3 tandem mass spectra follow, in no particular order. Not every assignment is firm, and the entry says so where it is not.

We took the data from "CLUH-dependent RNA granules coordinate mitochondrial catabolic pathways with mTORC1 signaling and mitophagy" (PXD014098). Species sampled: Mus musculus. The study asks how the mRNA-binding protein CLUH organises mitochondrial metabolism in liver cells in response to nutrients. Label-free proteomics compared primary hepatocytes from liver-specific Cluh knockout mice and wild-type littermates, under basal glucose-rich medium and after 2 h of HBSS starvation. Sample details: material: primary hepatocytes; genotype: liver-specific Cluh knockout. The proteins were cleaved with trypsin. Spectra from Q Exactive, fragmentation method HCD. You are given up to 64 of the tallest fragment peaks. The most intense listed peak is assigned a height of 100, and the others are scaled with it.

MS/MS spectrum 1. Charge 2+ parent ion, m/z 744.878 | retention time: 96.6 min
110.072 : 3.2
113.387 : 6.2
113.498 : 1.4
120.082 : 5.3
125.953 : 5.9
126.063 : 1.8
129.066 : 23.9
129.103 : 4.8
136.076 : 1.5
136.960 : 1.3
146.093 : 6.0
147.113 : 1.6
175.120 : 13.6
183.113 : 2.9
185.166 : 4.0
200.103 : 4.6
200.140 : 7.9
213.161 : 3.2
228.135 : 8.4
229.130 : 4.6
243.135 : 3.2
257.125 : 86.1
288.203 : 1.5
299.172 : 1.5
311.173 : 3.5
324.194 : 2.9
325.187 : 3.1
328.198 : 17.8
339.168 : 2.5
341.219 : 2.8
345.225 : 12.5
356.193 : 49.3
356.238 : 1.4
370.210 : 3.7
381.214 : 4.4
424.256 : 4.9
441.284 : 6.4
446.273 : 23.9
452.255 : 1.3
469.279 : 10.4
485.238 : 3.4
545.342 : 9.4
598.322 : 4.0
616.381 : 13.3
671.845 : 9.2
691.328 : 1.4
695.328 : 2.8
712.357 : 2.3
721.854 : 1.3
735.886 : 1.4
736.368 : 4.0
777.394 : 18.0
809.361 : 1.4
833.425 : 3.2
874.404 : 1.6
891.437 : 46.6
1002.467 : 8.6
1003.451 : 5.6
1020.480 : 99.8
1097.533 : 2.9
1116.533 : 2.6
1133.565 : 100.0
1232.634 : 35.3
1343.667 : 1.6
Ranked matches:
#1 GAQVIEN(deam)C(cam)AVTGIR	tentative, 60%
#2 anything else	tentative, 40%
Precursor neutral mass: 1487.741 Da
Interpreted peaks:
* 129.066 = b2+
* 175.120 = y1+
* 185.166 = VI-CO internal
* 200.103 = AQ internal
* 200.140 = QV-CO internal
* 213.161 = VI internal
* 228.135 = QV internal
* 229.130 = a3+
* 243.135 = IE internal
* 257.125 = b3+
* 288.203 = y2+
* 299.172 = AQV internal
* 328.198 = y3-NH3+
* 339.168 = b4-NH3+
* 341.219 = QVI internal
* 345.225 = y3+
* 356.193 = b4+
* 441.284 = a5+
* 446.273 = y4+
* 452.255 = b5-NH3+
* 469.279 = b5+
* 545.342 = y5+
* 598.322 = b6+
* 616.381 = y6+
* 671.845 = y12-H2O++
* 736.368 = prec-NH3++
* 874.404 = y8-NH3+
* 891.437 = y8+
* 1002.467 = y9-H2O+
* 1003.451 = y9-NH3+
* 1020.480 = y9+
* 1116.533 = y10-NH3+
* 1133.565 = y10+
* 1232.634 = y11+
* 1343.667 = y12-NH3+

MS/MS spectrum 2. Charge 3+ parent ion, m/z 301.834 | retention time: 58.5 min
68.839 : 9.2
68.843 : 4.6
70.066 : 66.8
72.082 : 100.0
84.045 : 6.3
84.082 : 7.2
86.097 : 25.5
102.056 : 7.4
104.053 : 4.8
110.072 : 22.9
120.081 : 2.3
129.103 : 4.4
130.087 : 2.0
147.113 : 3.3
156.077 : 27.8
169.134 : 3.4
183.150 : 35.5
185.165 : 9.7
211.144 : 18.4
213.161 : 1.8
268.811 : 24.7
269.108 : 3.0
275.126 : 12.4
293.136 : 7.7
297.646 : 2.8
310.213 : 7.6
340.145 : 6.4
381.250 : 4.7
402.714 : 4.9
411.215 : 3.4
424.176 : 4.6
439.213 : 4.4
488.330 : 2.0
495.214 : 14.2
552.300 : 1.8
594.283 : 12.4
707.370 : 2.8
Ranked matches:
#1 VPLVAMHH	firm, 99%
Modifications: none; Precursor neutral mass: 902.480 Da
Interpreted peaks:
* 70.066 = P immonium
* 72.082 = V immonium
* 86.097 = L/I immonium
* 104.053 = M immonium
* 110.072 = H immonium
* 156.077 = y1+
* 169.134 = a2+
* 183.150 = PL-CO internal
* 185.165 = LV-CO internal
* 211.144 = PL internal
* 213.161 = LV internal
* 268.811 = y7+++
* 269.108 = MH internal
* 275.126 = y2-H2O+
* 293.136 = y2+
* 297.646 = y5++
* 310.213 = b3+
* 340.145 = AMH internal
* 381.250 = PLVA internal
* 402.714 = y7++
* 424.176 = y3+
* 439.213 = VAMH internal
* 495.214 = y4+
* 594.283 = y5+
* 707.370 = y6+

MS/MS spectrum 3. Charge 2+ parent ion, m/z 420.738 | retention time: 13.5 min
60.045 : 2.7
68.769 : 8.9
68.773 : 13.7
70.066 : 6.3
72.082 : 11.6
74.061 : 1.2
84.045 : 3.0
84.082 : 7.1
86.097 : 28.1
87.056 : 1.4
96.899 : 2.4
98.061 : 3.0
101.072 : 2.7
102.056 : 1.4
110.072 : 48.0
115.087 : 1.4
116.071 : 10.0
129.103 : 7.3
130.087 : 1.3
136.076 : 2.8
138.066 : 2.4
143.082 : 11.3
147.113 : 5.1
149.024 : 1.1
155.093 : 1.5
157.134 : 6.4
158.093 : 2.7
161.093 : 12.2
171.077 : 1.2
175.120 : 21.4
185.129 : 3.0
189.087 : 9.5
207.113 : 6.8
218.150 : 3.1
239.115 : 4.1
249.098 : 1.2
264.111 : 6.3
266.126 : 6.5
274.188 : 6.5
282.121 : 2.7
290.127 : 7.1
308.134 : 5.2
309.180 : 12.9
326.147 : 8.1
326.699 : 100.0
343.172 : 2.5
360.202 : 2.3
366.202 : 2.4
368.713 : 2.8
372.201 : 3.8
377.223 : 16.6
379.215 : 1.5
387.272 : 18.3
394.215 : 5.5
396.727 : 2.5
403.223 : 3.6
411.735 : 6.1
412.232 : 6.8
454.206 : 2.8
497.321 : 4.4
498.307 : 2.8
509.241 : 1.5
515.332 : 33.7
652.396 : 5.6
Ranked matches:
#1 STHQLVR	firm, 99%
Modifications: none; Precursor neutral mass: 839.461 Da
Interpreted peaks:
* 60.045 = a1+
* 72.082 = V immonium
* 74.061 = T immonium
* 84.045 = Q-NH3 immonium
* 86.097 = L/I immonium
* 101.072 = Q immonium
* 110.072 = H immonium
* 158.093 = y1-NH3+
* 161.093 = a2+
* 171.077 = b2-H2O+
* 175.120 = y1+
* 189.087 = b2+
* 239.115 = TH internal
* 266.126 = HQ internal
* 274.188 = y2+
* 308.134 = b3-H2O+
* 326.147 = b3+
* 326.699 = y5++
* 368.713 = y6-NH3++
* 377.223 = y6++
* 387.272 = y3+
* 411.735 = prec-H2O++
* 454.206 = b4+
* 497.321 = y4-H2O+
* 498.307 = y4-NH3+
* 515.332 = y4+
* 652.396 = y5+